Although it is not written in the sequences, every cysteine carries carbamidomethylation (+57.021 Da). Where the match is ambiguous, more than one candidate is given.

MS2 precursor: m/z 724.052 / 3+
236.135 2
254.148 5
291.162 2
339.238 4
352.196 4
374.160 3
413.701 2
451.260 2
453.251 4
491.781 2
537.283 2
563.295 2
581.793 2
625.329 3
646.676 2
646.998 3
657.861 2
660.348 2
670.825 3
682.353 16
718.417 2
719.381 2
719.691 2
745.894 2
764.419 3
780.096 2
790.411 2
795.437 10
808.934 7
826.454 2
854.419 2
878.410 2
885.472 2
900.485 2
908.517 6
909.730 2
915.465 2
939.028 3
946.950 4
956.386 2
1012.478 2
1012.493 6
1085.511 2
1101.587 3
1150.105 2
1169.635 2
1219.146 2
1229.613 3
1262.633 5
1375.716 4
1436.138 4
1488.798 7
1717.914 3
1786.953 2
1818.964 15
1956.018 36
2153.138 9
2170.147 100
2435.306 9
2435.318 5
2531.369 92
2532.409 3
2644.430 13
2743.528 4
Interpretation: TLHTTASNWLHLIPQTLSH - 0.99
Elemental formula: C98H152N28O28; Explained intensity: 50%; Protein's organism: Homo sapiens; Termini: one end was not made by the enzyme
Peak annotations:
236.135 2 n/a
254.148 5 n/a
291.162 2 n/a
339.238 4 n/a
352.196 4 b3
374.160 3 n/a
413.701 2 b8^2+
451.260 2 n/a
453.251 4 b4
491.781 2 n/a
537.283 2 n/a
563.295 2 b10^2+
581.793 2 n/a
625.329 3 b6
646.676 2 n/a
646.998 3 n/a
657.861 2 n/a
660.348 2 n/a
670.825 3 n/a
682.353 16 y6
718.417 2 n/a
719.381 2 n/a
719.691 2 n/a
745.894 2 n/a
764.419 3 y13-18^2+
780.096 2 n/a
790.411 2 n/a
795.437 10 y7
808.934 7 y14^2+
826.454 2 n/a
854.419 2 n/a
878.410 2 n/a
885.472 2 n/a
900.485 2 n/a
908.517 6 y8
909.730 2 n/a
915.465 2 n/a
939.028 3 n/a
946.950 4 n/a
956.386 2 n/a
1012.478 2 b9
1012.493 6 n/a
1085.511 2 n/a
1101.587 3 n/a
1150.105 2 n/a
1169.635 2 n/a
1219.146 2 n/a
1229.613 3 n/a
1262.633 5 b11
1375.716 4 b12
1436.138 4 n/a
1488.798 7 b13
1717.914 3 y15
1786.953 2 n/a
1818.964 15 y16
1956.018 36 y17
2153.138 9 n/a
2170.147 100 prec
2435.306 9 n/a
2435.318 5 n/a
2531.369 92 n/a
2532.409 3 n/a
2644.430 13 n/a
2743.528 4 n/a

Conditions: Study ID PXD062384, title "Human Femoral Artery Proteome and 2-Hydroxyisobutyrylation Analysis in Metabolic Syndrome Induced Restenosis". Organism of origin: Homo sapiens. Proteins were digested with trypsin. For these measurements the instrument was timsTOF Pro. The software merged each recognised isotope cluster into one peak at charge 1.